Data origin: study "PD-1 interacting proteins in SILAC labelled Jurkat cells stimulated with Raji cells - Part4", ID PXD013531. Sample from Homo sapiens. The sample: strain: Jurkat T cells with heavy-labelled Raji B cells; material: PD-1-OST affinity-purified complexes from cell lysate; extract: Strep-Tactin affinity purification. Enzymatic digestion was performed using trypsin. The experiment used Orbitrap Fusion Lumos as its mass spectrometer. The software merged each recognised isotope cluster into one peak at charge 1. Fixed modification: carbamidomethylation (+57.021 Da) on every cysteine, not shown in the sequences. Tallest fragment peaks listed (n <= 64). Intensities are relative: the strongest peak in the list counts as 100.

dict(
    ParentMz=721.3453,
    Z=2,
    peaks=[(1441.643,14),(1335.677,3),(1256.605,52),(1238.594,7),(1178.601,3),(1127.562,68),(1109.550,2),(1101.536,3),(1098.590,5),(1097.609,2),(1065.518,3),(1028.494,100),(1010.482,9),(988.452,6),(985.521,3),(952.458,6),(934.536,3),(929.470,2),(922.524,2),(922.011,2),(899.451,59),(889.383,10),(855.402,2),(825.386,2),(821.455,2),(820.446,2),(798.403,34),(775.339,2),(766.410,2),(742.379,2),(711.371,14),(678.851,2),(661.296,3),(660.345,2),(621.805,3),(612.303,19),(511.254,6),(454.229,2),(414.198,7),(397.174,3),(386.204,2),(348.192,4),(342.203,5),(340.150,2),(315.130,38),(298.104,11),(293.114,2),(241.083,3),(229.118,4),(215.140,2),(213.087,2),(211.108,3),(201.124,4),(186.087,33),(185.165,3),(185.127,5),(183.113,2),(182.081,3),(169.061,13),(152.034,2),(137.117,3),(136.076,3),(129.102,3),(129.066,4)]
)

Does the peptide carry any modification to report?
Yes, report a heavy SILAC label on R12.

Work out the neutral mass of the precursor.
1440.676 Da, which is the difference m/z − 1.00728 multiplied by 2.

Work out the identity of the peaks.
* 185.127 = y_1 +R[+10.0083]
* 348.192 = y_2 +Y
* 511.254 = y_3 +Y
* 612.303 = y_4 +T
* 711.371 = y_5 +V
* 798.403 = y_6 +S
* 899.451 = y_7 +T
* 1028.494 = y_8 +E
* 1127.562 = y_9 +V
* 1256.605 = y_10 +E
* 186.087 = b_2 +GQ
* 315.130 = b_3 +E
* 414.198 = b_4 +V
* 1010.482 = y_8-H2O
* 1109.550 = y_9-H2O
* 1238.594 = y_10-H2O
* 169.061 = b_2-NH3
* 298.104 = b_3-NH3
* 397.174 = b_4-NH3
* 386.204 = a_4
* 183.113 = int. VT-H2O
* 201.124 = int. VT
* 211.108 = int. EV-H2O
* 229.118 = int. EV
* 136.076 = imm. Y

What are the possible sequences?
GQEVETSVTYYR[+10.0083]
Probability correct: 0.99

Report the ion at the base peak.
m/z 1028.494 is due to y_8, that is, the last 8 residues (ETSVTYYR), charge 1+.

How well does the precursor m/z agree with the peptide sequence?
With a calculated m/z of 721.3453, the error comes to 0.0 ppm.

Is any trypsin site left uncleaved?
There are none.

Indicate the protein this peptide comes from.
Cytochrome b5 type B (CYB5B, O43169), residues 17 to 28.